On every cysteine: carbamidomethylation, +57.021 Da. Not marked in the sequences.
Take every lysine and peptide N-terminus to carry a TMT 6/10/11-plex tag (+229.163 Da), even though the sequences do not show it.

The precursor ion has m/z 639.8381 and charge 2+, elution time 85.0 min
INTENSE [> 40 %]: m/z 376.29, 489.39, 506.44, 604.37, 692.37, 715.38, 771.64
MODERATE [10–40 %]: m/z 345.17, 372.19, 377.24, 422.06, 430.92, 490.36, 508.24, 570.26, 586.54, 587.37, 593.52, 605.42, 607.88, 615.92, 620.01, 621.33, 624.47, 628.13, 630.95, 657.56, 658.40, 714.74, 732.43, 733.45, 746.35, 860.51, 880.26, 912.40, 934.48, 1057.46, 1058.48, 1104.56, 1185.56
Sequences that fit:
* DYIAPWER [99%]
Mods: only the fixed ones
Chemical formula: C57[13C]4H88N13[15N]O16
Theoretical neutral mass: 1277.6607 Da
Bond coverage: 5 of 7
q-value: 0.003
Source protein: Nonsense-mediated mRNA decay factor SMG9 (SMG9, Q9H0W8)
Fragment annotation:
  934.48 y7
  345.17 b1
  508.24 b2
  621.33 b3
  692.37 b4
  1104.56 b7
  570.26 y4-NH3
  630.95 p-H2O^2

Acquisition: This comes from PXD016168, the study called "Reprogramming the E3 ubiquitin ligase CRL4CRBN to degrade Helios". The analysed material came from Homo sapiens. Sample details: run type: fraction series; strain: Jurkat; material: cells; health: T-cell acute lymphoblastic leukemia cell line; time: 4 hours; tmt channels: vehicle (DMSO) x3, ALV1 1 µM, ALV2 1 µM; fraction: 2. enzyme=trypsin. Which instrument and fragmentation? Orbitrap Fusion Lumos and CID. Fragment masses are of low resolution, good to about 0.5 m/z.